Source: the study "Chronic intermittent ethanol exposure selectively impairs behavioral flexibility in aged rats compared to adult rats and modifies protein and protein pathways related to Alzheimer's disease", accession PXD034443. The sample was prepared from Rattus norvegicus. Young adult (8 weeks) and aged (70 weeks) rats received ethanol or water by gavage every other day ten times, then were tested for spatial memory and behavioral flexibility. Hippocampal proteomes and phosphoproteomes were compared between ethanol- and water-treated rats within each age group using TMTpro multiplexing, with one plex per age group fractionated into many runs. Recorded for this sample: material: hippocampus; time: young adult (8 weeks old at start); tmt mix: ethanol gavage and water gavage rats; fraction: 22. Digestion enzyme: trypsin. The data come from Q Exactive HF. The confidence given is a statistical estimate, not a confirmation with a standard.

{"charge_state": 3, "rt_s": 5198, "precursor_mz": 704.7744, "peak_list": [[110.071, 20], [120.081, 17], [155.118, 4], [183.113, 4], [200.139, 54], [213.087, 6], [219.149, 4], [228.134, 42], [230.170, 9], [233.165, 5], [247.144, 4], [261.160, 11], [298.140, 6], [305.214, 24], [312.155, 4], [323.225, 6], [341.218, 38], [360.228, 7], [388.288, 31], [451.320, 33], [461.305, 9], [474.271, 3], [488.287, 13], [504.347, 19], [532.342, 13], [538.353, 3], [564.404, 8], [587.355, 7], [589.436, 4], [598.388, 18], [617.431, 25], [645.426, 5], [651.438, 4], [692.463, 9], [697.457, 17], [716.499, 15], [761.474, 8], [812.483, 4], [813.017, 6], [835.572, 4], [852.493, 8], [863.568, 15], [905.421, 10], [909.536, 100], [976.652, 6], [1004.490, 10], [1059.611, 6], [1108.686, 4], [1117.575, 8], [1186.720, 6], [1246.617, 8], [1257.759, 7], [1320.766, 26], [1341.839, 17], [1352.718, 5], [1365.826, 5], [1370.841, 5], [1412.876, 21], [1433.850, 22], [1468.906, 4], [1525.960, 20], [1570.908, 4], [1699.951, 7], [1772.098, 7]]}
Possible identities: {"NILFVIAK[+304.2071]PDVFK[+304.2071]": "99%"}
Molecular formula: C90[13C]14H168N18[15N]4O23
Calculated mass: 2111.3004 Da
Bond coverage: 11 of 12
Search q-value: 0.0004
Fragment assignments: 451.320 = y1 | 598.388 = y2 | 697.457 = y3 | 812.483 = y4 | 909.536 = y5 | 1341.839 = y6 | 1412.876 = y7 | 1525.960 = y8 | 813.017 = y9++ | 1772.098 = y10 | 228.134 = b2 | 341.218 = b3 | 488.287 = b4 | 587.355 = b5 | 200.139 = a2 | 213.087 = internal PD | 219.149 = internal FV-CO | 233.165 = internal LF-CO | 247.144 = internal FV | 261.160 = internal LF | 312.155 = internal PDV | 360.228 = internal LFV | 504.347 = internal AK[+304.2071] | 617.431 = internal IAK[+304.2071] | 716.499 = internal VIAK[+304.2071] | 120.081 = imm(F) | 305.214 = intact tag